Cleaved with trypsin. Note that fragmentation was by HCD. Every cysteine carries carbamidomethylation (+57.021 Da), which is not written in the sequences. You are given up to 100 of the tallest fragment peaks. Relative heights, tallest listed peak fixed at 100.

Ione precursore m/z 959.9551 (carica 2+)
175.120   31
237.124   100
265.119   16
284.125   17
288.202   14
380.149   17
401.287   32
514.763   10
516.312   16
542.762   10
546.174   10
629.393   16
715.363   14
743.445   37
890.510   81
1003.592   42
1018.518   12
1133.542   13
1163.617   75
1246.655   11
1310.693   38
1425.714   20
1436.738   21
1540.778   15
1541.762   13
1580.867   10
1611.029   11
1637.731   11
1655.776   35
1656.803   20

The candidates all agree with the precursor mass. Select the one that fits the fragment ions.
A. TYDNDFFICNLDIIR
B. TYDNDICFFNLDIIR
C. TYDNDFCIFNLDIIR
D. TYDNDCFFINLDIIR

Choose C, TYDNDFCIFNLDIIR. Matched b and y ion counts: 11 for A, 11 for B, 13 for C and 11 for D.

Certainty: confident
Fragment assignments:
  175.120 y1
  288.202 y2
  401.287 y3
  516.312 y4
  629.393 y5
  743.445 y6
  890.510 y7
  1003.592 y8
  1163.617 y9
  1310.693 y10
  1425.714 y11
  265.119 b2
  380.149 b3
  1637.731 y13-NH3
  237.124 a2